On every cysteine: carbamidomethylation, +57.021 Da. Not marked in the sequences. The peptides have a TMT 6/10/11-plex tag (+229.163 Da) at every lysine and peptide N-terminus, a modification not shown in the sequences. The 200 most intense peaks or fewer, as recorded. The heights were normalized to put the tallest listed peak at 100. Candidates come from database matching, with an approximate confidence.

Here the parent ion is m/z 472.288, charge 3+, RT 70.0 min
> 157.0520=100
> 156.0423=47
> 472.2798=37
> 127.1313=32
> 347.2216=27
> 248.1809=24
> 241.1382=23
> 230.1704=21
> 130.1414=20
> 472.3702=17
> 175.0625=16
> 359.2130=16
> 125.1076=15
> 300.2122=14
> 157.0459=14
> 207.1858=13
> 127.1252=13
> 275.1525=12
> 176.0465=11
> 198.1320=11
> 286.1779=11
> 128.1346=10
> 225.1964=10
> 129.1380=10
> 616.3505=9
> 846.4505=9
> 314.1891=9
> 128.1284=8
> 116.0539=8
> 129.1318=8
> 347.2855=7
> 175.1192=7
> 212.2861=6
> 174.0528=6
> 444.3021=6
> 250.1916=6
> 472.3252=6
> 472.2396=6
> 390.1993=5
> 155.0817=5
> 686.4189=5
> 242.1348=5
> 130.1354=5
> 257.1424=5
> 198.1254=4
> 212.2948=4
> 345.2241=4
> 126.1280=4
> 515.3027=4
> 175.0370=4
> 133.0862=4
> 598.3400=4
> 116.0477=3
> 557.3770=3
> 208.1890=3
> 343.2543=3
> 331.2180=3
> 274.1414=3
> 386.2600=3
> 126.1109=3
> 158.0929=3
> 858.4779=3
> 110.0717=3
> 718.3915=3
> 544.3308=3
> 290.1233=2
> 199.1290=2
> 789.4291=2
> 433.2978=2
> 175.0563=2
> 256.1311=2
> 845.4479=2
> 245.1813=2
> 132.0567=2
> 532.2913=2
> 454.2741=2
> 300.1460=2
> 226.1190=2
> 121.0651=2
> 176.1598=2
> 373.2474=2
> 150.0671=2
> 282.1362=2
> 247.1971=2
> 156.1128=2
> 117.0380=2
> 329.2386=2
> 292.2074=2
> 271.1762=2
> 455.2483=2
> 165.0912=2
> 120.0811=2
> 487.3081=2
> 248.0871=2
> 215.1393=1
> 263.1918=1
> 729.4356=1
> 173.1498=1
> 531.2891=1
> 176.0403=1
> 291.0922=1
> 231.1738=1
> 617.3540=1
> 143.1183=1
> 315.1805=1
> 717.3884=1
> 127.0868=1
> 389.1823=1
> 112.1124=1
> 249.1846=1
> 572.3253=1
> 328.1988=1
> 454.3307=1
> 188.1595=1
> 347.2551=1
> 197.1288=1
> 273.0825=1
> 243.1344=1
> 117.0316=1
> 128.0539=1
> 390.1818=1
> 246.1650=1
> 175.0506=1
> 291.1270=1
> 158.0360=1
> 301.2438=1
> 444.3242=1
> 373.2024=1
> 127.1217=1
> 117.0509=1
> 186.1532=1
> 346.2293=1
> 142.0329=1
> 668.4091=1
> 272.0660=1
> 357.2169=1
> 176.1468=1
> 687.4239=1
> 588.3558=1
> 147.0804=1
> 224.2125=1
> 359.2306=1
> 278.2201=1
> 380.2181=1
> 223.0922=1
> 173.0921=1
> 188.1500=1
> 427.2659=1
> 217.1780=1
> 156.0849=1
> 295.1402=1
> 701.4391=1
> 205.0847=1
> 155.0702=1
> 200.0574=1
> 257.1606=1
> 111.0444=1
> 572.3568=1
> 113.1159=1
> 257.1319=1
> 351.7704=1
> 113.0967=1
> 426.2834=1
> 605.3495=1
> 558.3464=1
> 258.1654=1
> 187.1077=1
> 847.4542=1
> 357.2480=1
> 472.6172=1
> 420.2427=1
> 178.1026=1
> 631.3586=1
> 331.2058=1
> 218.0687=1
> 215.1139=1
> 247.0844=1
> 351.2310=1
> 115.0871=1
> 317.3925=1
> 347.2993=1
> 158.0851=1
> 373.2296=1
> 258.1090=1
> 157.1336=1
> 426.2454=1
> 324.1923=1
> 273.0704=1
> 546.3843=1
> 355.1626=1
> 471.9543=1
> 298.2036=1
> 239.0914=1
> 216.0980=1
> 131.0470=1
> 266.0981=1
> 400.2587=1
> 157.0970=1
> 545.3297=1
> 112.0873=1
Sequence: VGETIEIVGLR
Confidence: 90%
Modifications: only the fixed ones | Chemical formula: C60[13C]4H112N15[15N]O19 | Explained intensity: 22% | Bonds covered: 8 of 10 | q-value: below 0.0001 | Protein's organism: Synechococcus elongatus | Observed mass: 1413.842 Da | Order taken from the database: I7-V8, G9-L10
Interpreted peaks:
imm R-NH3 112.0873
reporter 126.1280
reporter 127.1217
reporter 127.1252
reporter 127.1313
reporter 128.1284
reporter 128.1346
reporter 129.1318
reporter 129.1380
reporter 130.1354
reporter 130.1414
y1-NH3 158.0929
y1 175.1192
whole tag 230.1704
whole tag 13C 231.1738
y2-NH3 271.1762
a1 301.2438
y3-NH3 328.1988
b1 329.2386
y3 345.2241
y3 13C 346.2293
b2 386.2600
y7++ 400.2587
y4-H2O 426.2834
y4-NH3 427.2659
a3 487.3081
b3 515.3027
y5 557.3770
a4 588.3558
b4-H2O 598.3400
b4 616.3505
b4 13C 617.3540
y6-H2O 668.4091
y6 686.4189
y6 13C 687.4239
a5 701.4391
b5 729.4356
b6 858.4779

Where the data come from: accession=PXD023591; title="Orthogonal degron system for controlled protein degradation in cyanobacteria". Sample species: Synechococcus elongatus PCC 7942 = FACHB-805. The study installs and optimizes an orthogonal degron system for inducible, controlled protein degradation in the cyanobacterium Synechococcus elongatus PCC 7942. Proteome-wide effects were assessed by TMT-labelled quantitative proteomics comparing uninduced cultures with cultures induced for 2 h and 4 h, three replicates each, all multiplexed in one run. Sample conditions: strain: PCC 7942; method: TMT labelling, nanoLC-MS/MS Q Exactive HF-X, HCD DDA; mixed conditions: uninduced, 2 h induced, 4 h induced degron system (3 replicates each). Digestion: trypsin.